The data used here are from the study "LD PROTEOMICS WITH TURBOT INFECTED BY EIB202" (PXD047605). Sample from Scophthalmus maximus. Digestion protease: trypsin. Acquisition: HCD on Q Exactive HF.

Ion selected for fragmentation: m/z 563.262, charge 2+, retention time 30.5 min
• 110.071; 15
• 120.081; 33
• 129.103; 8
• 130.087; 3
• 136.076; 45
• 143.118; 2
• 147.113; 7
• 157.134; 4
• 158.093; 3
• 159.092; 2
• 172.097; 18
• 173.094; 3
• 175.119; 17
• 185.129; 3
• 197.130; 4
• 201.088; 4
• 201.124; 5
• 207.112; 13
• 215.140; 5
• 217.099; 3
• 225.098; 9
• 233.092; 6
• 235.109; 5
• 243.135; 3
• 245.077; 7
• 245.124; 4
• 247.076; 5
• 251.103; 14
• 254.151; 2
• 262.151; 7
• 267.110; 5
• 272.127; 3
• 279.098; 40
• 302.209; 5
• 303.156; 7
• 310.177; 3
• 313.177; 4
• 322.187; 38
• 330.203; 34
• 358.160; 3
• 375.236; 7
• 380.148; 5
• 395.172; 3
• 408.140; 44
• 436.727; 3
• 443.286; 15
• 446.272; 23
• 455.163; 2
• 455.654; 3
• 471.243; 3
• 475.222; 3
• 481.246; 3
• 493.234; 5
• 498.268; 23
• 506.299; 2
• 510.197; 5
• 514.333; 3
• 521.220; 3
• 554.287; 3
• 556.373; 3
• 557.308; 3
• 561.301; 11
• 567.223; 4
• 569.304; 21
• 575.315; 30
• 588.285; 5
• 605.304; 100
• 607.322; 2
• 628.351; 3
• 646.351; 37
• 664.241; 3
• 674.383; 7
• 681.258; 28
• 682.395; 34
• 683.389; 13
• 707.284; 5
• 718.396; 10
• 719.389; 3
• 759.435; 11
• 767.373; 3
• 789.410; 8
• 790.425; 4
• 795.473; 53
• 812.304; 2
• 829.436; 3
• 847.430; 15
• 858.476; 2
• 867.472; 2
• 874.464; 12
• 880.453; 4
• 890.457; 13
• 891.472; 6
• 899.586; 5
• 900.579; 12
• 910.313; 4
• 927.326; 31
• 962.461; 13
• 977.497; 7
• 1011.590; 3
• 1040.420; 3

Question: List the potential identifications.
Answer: YDEIPADFR
P(correct): 99%

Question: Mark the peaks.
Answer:
175.119  y1
322.187  y2
605.304  y5
303.156  y5++
847.430  y7
962.461  y8
279.098  b2
408.140  b3
521.220  b4
158.093  y1-NH3
251.103  a2
380.148  a3
358.160  internal DEI
120.081  imm F
136.076  imm Y

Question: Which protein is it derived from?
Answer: Elongation factor G, mitochondrial (gfm1, A0A2U9B4R7), residues 233 to 241.

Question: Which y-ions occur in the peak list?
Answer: y1, y2, y5, y7 and y8.

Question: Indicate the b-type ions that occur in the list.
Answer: b2, b3 and b4.

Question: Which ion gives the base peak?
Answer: You are looking at y5 at m/z 605.304, which corresponds to the last 5 residues (PADFR), charge 1+.